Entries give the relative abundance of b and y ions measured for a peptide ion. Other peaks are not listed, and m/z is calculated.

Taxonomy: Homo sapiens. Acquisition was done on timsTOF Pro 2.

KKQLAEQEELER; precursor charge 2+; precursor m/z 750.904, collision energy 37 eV
```text
257.1972 621 b2
385.2558 799 b3
498.3398 999 b4
546.2882 955 y4
675.3308 222 y5
698.4196 244 b6
803.3893 222 y6
932.4319 843 y7
1003.4691 289 y8
1116.5531 289 y9
1244.6117 222 y10
```

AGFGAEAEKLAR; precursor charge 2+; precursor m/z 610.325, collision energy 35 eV
```text
404.1928 999 b5
487.3351 711 y4
616.3777 830 y5
687.4148 728 y6
816.4574 694 y7
887.4945 169 y8
944.5160 508 y9
1091.5844 474 y10
```

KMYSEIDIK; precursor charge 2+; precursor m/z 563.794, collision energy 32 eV
```text
260.1427 928 b2
260.1969 619 y2
375.2238 809 y3
423.2061 999 b3
510.2381 595 b4
617.3505 642 y5
639.2807 714 b5
704.3825 595 y6
752.3647 238 b6
867.3917 714 b7
867.4458 523 y7
980.4758 262 b8
998.4863 285 y8
```

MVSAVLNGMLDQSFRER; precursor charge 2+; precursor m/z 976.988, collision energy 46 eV
```text
389.1853 375 b4
488.2537 999 b5
822.4217 406 y6
903.4427 172 b9
937.4486 172 y7
1131.5537 687 b11
```

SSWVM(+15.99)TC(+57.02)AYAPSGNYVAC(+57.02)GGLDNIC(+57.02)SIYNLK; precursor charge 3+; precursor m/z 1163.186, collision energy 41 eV
```text
361.1506 380 b3
374.2398 169 y3
460.2191 689 b4
537.3031 535 y4
650.3872 408 y5
733.8690 450 y13^2+
737.4192 872 y6
813.8843 999 y14^2+
897.4499 169 y7
1010.5339 661 y8
1158.0433 999 y21^2+
1193.5619 774 y22^2+
1275.0936 141 y23^2+
1409.7094 155 y12
1441.1514 141 y26^2+
1466.7308 647 y13
```

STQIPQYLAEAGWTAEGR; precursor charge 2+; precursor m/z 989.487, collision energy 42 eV
```text
317.1456 594 b3
430.2296 999 b4
432.2201 782 y4
533.2678 362 y5
776.3686 391 y7
847.4057 536 y8
931.4883 434 b8
976.4483 362 y9
1047.4854 608 y10
1131.5681 622 b10
1160.5695 304 y11
1202.6052 145 b11
1548.7441 869 y14
```

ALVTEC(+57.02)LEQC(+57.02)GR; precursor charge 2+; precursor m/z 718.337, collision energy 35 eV
```text
385.2445 903 b4
392.1711 864 y3
649.2722 999 y5
762.3563 250 y6
922.3870 749 y7
1051.4296 423 y8
1152.4772 423 y9
1251.5457 192 y10
```

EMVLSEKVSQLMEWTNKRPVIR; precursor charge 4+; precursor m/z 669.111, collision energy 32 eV
```text
261.0904 652 b2
360.1588 611 b3
484.3242 444 y4
492.3091 708 y8^2+
585.3488 958 y9^2+
649.8701 999 y10^2+
715.3903 860 y11^2+
771.9323 638 y12^2+
835.9616 333 y13^2+
879.4776 208 y14^2+
929.0118 430 y15^2+
```